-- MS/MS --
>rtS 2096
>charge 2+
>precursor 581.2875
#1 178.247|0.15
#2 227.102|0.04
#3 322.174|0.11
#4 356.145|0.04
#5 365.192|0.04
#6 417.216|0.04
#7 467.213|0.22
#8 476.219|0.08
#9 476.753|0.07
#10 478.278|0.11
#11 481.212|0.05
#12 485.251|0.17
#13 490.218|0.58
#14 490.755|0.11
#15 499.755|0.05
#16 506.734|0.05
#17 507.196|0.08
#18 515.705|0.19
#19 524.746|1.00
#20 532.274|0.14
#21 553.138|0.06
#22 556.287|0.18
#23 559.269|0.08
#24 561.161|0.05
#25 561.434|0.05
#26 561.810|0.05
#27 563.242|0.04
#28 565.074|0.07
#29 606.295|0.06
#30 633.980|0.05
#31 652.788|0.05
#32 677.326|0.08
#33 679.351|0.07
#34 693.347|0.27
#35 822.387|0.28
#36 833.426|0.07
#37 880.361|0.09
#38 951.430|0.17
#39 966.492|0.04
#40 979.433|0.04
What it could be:
1. LPEEHARFY (prob. 99%)
Molecular formula: C54H76N14O15
Theoretical neutral mass: 1160.5615 Da
Precursor error: -0.9 ppm
Explained intensity: 55%
Neutral mass: 1160.560 Da
Peak identities: y3 (485.251) | y4 (556.287) | y5 (693.347) | y6 (822.387) | y7 (951.430) | y7^2 (476.219) | y8^2 (524.746) | b6 (677.326) | b7 (833.426) | b7^2 (417.216) | b8^2 (490.755) | y7-H2O^2 (467.213) | b3-H2O (322.174) | PE internal (227.102) | PEE internal (356.145)

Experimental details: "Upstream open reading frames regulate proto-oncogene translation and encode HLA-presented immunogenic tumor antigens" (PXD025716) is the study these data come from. The sample was prepared from Homo sapiens. Recorded for this sample: material: CD34-enriched hematopoietic progenitor cells from mobilized blood; clinical group: benign (no hematological malignancy); extract: HLA class I peptides (W6/32 immunoaffinity); method: nano-LC-MS/MS, Orbitrap Fusion Lumos, CID, positive. Data were acquired on peptides that had not been treated with a protease. Acquired with CID fragmentation.